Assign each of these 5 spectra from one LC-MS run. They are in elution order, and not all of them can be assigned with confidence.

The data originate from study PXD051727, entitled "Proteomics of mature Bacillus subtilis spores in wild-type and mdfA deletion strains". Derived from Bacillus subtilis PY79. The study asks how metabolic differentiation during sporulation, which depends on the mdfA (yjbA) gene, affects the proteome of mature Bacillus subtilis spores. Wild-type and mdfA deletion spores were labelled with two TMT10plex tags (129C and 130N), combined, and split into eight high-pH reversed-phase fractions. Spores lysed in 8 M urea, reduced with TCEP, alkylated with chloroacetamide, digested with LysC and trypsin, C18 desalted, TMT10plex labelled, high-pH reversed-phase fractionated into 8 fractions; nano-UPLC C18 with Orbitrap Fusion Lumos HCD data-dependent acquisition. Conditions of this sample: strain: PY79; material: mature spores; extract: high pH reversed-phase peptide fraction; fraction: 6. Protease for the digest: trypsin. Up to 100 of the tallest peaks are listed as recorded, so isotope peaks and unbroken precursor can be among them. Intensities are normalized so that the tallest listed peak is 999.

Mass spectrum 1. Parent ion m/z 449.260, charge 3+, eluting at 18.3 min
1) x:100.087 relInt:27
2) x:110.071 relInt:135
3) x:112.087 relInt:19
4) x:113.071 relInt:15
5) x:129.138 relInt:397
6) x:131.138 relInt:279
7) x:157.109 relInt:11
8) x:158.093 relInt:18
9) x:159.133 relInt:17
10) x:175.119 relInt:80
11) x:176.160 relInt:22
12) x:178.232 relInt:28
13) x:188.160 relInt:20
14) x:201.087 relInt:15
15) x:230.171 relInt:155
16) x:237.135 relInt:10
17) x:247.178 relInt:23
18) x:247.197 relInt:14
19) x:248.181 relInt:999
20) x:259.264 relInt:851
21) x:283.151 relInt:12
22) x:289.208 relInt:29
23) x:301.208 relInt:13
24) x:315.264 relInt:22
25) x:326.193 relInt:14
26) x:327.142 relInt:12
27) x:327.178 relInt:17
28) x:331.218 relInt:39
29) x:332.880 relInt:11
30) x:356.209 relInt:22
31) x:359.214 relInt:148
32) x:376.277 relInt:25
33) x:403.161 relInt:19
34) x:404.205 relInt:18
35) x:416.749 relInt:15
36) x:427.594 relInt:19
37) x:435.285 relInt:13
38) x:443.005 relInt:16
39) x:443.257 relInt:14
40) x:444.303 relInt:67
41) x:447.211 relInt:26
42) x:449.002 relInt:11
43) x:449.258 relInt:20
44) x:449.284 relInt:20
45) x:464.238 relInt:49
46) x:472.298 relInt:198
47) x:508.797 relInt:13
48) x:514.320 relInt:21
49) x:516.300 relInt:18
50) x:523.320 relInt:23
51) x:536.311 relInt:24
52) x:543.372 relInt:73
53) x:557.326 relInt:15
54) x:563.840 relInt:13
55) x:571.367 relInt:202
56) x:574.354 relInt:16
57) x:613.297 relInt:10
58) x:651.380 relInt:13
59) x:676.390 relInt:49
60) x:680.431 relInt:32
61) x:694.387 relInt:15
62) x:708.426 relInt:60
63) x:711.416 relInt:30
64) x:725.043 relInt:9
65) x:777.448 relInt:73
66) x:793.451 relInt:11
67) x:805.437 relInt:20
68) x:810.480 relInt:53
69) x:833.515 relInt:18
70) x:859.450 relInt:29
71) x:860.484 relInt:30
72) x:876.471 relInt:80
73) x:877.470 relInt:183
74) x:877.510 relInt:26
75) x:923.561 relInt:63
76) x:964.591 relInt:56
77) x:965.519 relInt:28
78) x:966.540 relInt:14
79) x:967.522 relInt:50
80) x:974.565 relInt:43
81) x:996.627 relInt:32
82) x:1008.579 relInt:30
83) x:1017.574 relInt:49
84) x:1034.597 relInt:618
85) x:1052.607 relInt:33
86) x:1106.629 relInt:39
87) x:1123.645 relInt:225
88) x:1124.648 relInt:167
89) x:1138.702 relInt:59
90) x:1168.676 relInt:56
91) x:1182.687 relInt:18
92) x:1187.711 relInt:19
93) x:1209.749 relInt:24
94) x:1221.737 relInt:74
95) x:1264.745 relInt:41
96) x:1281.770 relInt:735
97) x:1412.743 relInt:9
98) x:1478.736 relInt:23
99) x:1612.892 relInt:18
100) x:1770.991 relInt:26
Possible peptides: unknown

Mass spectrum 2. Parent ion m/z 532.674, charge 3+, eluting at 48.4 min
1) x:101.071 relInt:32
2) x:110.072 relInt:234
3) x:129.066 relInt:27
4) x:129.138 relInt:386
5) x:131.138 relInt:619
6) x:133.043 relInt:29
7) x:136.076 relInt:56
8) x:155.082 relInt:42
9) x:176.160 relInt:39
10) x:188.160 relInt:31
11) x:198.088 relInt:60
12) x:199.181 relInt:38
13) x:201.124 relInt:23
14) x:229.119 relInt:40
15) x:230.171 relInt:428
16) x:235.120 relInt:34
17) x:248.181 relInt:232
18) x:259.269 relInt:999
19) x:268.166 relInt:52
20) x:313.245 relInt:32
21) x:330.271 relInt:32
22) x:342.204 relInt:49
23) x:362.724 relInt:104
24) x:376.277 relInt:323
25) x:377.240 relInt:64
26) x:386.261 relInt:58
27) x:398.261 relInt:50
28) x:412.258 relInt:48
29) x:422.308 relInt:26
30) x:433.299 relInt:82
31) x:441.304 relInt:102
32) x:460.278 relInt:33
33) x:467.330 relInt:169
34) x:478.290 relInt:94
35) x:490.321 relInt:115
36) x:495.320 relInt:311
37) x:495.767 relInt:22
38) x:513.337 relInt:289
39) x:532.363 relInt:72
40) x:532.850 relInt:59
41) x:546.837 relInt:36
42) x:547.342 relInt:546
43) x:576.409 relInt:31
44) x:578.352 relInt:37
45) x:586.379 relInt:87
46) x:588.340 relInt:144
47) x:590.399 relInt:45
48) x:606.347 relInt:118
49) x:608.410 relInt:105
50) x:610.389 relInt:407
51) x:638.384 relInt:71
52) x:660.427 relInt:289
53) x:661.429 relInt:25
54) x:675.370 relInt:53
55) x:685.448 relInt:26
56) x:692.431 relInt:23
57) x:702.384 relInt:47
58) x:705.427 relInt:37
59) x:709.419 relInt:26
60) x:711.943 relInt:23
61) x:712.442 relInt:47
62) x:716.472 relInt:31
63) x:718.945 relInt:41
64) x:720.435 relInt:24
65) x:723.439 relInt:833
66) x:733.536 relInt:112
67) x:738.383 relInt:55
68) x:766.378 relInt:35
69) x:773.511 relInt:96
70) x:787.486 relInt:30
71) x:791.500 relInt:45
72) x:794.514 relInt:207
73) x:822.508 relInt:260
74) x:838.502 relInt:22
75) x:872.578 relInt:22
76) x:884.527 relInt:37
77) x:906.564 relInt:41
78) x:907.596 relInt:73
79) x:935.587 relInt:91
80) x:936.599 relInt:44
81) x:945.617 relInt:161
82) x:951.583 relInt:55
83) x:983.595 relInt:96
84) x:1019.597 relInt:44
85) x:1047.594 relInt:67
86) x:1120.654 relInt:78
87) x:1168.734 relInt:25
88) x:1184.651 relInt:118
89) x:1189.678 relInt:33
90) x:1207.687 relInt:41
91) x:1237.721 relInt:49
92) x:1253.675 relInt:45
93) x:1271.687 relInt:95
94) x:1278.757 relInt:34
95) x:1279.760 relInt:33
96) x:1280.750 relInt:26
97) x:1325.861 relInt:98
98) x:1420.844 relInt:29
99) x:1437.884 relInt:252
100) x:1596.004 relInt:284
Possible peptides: no reliable match

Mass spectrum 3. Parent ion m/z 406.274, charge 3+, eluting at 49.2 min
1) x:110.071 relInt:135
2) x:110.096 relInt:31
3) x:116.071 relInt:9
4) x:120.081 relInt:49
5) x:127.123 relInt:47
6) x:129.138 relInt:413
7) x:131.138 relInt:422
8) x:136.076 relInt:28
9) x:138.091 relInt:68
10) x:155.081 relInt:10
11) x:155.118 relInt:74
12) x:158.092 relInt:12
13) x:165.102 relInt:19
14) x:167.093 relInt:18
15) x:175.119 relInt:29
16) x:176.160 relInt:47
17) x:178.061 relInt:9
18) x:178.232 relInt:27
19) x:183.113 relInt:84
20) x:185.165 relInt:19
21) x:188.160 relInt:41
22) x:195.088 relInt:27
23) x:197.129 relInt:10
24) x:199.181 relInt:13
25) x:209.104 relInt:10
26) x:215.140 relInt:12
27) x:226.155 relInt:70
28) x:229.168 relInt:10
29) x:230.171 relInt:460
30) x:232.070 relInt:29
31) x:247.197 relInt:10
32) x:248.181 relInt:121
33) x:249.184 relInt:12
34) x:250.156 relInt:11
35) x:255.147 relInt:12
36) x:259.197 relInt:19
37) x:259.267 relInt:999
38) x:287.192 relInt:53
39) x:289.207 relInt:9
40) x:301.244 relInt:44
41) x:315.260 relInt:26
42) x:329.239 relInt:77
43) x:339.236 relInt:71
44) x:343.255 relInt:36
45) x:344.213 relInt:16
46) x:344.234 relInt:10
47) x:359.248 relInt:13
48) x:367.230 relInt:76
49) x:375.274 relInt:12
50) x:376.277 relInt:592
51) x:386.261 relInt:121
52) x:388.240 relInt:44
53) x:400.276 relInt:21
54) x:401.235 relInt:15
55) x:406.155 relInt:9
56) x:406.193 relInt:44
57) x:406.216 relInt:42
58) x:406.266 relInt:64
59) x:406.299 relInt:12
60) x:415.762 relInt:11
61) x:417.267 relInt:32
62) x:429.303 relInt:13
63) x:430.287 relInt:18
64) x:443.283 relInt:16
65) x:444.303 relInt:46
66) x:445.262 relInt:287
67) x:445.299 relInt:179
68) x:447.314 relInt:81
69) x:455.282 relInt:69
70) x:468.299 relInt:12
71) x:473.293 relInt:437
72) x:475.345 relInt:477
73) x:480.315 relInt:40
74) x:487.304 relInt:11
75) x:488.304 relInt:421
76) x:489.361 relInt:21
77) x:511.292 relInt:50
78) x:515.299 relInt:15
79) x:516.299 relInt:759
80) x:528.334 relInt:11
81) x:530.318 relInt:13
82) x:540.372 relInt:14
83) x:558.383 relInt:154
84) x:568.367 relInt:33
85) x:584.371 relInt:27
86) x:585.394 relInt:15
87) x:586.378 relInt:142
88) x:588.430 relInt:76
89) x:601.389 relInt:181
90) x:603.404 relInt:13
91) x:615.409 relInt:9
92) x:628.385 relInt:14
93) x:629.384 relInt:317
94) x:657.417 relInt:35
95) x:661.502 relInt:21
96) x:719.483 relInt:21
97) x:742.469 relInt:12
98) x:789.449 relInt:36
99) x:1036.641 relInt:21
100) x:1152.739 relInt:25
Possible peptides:
- (tmt)-GTGALIVK(tmt) (fairly high, 95%)
Peak assignments:
y1	376.277
y2	475.345
y3	588.430
b1	287.192
b2	388.240
b3	445.262
b4	516.299
b5	629.384
b6	742.469
y1-NH3	359.248
a1	259.197
a3	417.267
a4	488.304
a5	601.389
tag ion	230.171
tag reporter	127.123
tag reporter	129.138
tag reporter	131.138

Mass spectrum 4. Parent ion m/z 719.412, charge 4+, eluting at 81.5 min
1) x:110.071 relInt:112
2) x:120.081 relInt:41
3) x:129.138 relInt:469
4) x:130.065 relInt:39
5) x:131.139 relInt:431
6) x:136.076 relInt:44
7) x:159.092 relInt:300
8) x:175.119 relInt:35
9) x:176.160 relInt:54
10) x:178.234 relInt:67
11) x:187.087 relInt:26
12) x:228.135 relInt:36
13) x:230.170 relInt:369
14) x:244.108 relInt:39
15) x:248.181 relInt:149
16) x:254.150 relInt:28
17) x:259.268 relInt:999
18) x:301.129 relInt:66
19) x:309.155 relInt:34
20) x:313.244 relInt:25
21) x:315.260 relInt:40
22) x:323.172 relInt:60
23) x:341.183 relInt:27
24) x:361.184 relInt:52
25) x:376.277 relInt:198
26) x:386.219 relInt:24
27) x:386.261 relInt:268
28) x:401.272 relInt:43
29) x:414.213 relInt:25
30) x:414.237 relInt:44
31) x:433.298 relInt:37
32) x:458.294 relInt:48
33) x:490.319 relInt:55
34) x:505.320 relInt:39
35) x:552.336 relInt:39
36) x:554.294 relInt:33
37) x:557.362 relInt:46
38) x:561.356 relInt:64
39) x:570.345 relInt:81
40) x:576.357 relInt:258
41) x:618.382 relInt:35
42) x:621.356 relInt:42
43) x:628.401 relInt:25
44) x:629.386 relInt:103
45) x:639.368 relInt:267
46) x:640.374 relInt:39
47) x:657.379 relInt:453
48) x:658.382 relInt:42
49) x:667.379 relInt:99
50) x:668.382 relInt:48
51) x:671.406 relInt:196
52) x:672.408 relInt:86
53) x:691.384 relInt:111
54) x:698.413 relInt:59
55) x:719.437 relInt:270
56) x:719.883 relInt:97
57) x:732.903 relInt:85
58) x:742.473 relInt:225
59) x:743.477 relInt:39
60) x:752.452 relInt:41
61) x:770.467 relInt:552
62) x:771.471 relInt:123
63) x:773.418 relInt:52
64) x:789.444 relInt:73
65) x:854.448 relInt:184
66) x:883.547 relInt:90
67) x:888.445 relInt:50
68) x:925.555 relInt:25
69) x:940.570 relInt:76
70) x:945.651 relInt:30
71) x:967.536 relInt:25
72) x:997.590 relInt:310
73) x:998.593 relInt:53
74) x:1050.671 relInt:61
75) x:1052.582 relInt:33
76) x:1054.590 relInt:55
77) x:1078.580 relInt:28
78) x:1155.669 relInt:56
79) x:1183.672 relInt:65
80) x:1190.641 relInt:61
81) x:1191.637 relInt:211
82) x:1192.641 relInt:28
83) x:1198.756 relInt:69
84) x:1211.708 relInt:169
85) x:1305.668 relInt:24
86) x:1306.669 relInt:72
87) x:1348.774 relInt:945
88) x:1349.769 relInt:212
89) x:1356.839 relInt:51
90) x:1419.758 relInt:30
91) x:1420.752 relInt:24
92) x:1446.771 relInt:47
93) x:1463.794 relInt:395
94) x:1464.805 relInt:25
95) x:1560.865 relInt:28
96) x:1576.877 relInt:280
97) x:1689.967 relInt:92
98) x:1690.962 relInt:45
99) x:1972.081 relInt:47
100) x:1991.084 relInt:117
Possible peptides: no peptide assigned

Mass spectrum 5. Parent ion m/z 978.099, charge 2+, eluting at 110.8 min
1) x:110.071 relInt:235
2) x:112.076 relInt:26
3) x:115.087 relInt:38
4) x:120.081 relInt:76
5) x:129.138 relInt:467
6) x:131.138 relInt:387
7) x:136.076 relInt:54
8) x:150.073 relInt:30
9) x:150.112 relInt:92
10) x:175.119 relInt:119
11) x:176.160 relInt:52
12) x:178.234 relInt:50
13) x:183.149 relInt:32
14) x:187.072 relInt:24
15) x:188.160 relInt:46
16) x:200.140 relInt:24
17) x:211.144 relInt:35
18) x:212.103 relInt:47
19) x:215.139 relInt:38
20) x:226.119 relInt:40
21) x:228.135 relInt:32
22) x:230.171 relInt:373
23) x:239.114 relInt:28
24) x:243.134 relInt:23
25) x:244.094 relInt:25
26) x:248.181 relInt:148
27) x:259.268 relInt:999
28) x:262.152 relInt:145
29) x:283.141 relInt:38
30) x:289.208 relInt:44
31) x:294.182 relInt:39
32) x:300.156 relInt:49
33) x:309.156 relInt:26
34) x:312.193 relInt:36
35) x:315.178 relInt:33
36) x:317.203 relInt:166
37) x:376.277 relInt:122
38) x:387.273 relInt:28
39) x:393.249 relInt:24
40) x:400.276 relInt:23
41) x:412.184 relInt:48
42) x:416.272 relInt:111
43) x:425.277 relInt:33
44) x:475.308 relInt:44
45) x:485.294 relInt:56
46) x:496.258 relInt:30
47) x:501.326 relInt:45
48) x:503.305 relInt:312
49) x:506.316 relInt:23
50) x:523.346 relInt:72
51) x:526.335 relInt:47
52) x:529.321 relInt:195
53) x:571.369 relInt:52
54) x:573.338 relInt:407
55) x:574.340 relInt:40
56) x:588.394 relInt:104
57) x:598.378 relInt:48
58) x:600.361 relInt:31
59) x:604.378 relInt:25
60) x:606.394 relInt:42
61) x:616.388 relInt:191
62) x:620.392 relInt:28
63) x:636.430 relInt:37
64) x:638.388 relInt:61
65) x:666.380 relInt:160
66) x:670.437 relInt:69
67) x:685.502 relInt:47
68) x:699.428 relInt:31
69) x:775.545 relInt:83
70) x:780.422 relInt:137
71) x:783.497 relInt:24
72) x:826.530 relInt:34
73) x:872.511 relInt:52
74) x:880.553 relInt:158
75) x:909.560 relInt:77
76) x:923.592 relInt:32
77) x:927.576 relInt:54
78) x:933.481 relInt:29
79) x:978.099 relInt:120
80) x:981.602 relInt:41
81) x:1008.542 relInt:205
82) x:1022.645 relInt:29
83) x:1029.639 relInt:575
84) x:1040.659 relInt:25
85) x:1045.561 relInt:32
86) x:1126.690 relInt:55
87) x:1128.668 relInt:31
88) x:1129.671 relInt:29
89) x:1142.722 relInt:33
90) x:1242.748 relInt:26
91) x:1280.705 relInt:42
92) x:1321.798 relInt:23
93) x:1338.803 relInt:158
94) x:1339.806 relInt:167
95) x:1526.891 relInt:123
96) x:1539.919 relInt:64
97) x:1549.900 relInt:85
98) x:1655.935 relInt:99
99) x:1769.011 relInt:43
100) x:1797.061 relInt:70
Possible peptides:
- (tmt)-SVSLPITLIIDGEIVR selected as M+1 (fairly high, 90%)
Peak assignments:
y1	175.119
y3	387.273
y5	573.338
y10	1128.668
y12	1338.803
b1	317.203
b2	416.272
b3	503.305
b4	616.388
b6	826.530
b7	927.576
b8	1040.659
b3-H2O	485.294
b4-H2O	598.378
b7-H2O	909.560
b8-H2O	1022.645
b13-H2O	1549.900
a1	289.208
a3	475.308
a4	588.394
internal PIT-H2O	294.182
internal GEI	300.156
internal PIT	312.193
internal LPIT	425.277
tag ion	230.171
tag reporter	129.138
tag reporter	131.138
y5 isotope	574.340
y10 isotope	1129.671
y12 isotope	1339.806